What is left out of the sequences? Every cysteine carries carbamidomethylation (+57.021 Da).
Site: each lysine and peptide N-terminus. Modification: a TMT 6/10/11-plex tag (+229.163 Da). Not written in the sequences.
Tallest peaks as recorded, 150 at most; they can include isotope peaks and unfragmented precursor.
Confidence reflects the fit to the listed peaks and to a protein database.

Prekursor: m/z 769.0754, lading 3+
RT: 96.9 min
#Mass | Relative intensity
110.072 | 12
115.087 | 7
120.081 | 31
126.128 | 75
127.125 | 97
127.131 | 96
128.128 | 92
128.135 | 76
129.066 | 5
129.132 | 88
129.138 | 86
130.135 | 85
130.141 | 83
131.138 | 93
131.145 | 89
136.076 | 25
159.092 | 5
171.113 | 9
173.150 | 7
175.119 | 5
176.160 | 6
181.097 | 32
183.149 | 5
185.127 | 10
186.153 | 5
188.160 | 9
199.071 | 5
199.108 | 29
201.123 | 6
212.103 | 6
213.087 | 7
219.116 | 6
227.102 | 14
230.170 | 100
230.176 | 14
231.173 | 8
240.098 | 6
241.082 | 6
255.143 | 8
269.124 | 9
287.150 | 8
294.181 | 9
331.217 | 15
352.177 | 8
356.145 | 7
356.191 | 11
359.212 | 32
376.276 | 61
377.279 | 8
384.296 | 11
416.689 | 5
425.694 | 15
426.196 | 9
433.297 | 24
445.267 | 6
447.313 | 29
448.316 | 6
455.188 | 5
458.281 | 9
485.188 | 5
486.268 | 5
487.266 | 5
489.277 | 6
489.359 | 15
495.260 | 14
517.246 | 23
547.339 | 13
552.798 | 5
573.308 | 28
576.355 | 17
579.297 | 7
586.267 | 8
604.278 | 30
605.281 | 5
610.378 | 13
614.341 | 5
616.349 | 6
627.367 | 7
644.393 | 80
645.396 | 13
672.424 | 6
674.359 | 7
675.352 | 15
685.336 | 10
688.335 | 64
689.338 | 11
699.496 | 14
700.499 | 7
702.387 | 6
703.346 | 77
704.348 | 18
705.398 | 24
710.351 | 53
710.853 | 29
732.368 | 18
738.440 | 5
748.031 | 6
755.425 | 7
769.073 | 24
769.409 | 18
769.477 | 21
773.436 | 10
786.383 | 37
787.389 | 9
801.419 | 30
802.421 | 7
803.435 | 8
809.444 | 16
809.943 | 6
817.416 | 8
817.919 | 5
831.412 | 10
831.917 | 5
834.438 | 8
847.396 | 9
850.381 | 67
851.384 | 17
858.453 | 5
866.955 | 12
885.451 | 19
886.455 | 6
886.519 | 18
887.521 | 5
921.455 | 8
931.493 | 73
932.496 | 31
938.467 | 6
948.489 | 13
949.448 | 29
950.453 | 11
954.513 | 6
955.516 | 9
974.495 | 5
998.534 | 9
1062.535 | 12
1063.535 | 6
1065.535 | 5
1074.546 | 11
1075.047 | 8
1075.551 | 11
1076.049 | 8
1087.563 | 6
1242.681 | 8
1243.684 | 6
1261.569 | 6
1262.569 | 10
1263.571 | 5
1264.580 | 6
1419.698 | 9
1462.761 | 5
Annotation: 376.276 y1 +K | 433.297 y2 +G | 547.339 y3 +N | 644.393 y4 +P | 773.436 y5 +E | 886.519 y6 +I | 809.444 y12^2+ | 866.955 y13^2+ +D | 359.212 b1 +E | 458.281 b2 +V | 573.308 b3 +D | 688.335 b4 +D | 801.419 b5 +L | 948.489 b6 +F | 552.798 b7^2+ +R | 1419.698 b10 +EAD | 710.351 b10^2+ | 831.412 b12^2+ +IE | 627.367 y4-NH3 | 755.425 y5-H2O | 1087.563 b7-NH3 | 331.217 a1 | 769.073 prec^3+ | 269.124 internal PNG | 120.081 immonium F | 230.170 tag ion | 126.128 reporter | 127.125 reporter | 127.131 reporter | 128.128 reporter | 128.135 reporter | 129.132 reporter | 129.138 reporter | 130.135 reporter | 130.141 reporter | 131.138 reporter | 131.145 reporter | 231.173 tag ion isotope | 377.279 y1 isotope | 645.396 y4 isotope | 689.338 b4 isotope | 710.853 b10^2+ isotope | 769.409 prec^3+ isotope | 802.421 b5 isotope | 809.943 y12^2+ isotope | 831.917 b12^2+ isotope | 887.521 y6 isotope
Ranking:
1. EVDDLFREADIEPNGK (prob. 99%)
Modifications: only the fixed ones | Calculated monoisotopic mass: 2304.2003 Da | Error: +1.7 ppm | Source protein: Calmodulin-like protein 4 (CALML4, Q96GE6) | Protein's organism: Homo sapiens | Neutral mass: 2304.204 Da | Order not fixed by the main ion series: E8-D10
Apparently also in the isolation window: DGDSVM(ox)VLPTIPEEEAK (3+, m/z 768.74): 447.313 y2 | 517.246 b3 | 576.355 y3 | 604.278 b4 | 703.346 b5 | 705.398 y4 | 834.438 y5 | 850.381 b6 | 931.493 y6 | 949.448 b7 | 1062.535 b8 | 1242.681 y9

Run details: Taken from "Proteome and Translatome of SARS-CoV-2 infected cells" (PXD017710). Species of origin: Homo sapiens. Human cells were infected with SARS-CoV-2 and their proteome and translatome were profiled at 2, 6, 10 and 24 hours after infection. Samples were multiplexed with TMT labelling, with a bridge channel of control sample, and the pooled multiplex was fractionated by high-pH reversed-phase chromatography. Sample details: run type: fraction series; material: cells; fraction: 2. The enzyme used for digestion was trypsin. Spectra were acquired by HCD fragmentation; the instrument was Q Exactive HF.